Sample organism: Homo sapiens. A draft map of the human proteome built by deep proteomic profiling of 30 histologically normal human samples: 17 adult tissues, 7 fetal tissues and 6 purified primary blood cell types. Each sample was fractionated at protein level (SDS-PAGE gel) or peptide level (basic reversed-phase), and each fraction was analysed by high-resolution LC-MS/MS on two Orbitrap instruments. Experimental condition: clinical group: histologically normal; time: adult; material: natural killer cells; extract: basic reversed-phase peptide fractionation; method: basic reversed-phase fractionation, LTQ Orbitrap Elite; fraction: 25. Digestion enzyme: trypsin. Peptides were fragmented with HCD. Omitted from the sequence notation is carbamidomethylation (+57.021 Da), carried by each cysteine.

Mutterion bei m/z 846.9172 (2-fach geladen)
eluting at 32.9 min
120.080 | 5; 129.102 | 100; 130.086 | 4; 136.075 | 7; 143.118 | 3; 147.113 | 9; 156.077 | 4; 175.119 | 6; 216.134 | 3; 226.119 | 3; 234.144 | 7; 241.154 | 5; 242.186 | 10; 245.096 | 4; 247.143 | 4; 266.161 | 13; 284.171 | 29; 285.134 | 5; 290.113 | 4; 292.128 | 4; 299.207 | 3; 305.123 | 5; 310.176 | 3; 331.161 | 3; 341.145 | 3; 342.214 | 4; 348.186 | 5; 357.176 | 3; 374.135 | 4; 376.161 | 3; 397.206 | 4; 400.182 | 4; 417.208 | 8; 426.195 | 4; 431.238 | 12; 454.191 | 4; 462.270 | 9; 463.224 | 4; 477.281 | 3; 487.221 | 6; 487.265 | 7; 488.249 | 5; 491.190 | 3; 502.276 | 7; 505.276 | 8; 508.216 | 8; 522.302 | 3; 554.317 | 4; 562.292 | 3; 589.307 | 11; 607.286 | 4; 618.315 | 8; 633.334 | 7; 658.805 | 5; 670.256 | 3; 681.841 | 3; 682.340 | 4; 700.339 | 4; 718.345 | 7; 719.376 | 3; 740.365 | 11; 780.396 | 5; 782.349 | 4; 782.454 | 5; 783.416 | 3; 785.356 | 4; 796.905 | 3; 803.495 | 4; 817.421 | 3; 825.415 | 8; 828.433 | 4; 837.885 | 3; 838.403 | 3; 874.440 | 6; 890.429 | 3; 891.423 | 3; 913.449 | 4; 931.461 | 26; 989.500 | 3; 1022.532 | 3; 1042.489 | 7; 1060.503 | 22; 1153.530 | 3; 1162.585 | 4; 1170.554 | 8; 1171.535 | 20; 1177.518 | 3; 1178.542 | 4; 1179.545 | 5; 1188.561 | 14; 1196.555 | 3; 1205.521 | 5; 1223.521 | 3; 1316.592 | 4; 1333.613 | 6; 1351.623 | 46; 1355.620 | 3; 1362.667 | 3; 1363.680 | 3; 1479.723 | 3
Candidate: (+43.01)-GLKYQEGGVESAFHK - secure, 99%
Chemical formula: C75H113N21O24; Calculated monoisotopic mass: 1691.8267 Da; Precursor mass error: -4.1 ppm; Cleavages seen: 14 of 14; Source protein: Macrophage-capping protein (CAPG, P40121); Species: Homo sapiens; Neutral mass: 1691.820 Da
Assignments: 147.113 y1 +K, 284.171 y2 +H, 431.238 y3 +F, 502.276 y4 +A, 589.307 y5 +S, 718.345 y6 +E, 817.421 y7 +V, 874.440 y8 +G, 931.461 y9 +G, 1060.503 y10 +E, 1188.561 y11 +Q, 1351.623 y12 +Y, 1479.723 y13 +K, 740.365 y13^2, 796.905 y14^2 +L, 342.214 b3 +(+43.01)-GLK, 505.276 b4 +Y, 633.334 b5 +Q, 488.249 b9^2, 129.102 y1-H2O, 130.086 y1-NH3, 266.161 y2-H2O, 700.339 y6-H2O, 913.449 y9-H2O, 1042.489 y10-H2O, 1170.554 y11-H2O, 1171.535 y11-NH3, 1333.613 y12-H2O, 487.265 b4-H2O, 477.281 a4, 838.403 prec-NH3^2, 242.186 internal-LK, 285.134 internal-FH, 292.128 internal-YQ, 120.080 immonium F, 136.075 immonium Y